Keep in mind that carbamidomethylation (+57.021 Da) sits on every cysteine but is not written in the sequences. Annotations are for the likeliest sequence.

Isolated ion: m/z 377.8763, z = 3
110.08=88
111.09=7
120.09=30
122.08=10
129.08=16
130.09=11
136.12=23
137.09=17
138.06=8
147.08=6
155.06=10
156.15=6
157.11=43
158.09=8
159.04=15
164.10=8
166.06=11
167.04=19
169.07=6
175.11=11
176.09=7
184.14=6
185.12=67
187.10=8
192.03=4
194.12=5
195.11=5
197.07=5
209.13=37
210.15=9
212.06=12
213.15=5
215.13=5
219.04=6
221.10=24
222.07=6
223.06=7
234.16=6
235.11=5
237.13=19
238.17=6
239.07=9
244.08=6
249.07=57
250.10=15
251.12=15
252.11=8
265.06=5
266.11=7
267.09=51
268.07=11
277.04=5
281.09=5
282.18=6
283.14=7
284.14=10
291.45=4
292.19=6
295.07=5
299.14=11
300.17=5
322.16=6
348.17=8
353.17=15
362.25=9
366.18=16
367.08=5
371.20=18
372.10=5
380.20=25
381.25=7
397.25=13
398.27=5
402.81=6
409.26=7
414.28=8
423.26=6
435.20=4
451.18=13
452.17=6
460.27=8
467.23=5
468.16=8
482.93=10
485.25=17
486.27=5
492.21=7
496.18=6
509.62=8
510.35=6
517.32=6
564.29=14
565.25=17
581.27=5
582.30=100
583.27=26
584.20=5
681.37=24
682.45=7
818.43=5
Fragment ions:
110.08 immonium H
157.11 a2
167.04 b2-H2O or y1-H2O
185.12 y1 or b2
284.14 y2
353.17 y3-H2O
371.20 y3
372.10 y3 M+1
451.18 b4
467.23 y4-H2O
485.25 y4
486.27 y4 M+1
564.29 y5-H2O
565.25 y5-NH3
582.30 y5
583.27 y5 M+1
681.37 y6
682.45 y6 M+1
818.43 y7
Putative peptide: ALEHVPNSVR(+10.01) (99%)
Modifications: a heavy SILAC label on R10; Monoisotopic mass: 1130.6072 Da; Error: -0.1 ppm; Matched intensity: 38%; Protein: Pre-mRNA-processing factor 6 (PRPF6, O94906); Observed mass: 1130.607 Da

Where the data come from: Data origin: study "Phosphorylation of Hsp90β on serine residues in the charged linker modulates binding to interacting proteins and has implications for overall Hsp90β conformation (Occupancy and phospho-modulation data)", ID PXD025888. The sample material stems from Homo sapiens. The experiment used Orbitrap Fusion as its mass spectrometer. Fragment tolerance: 0.5 m/z.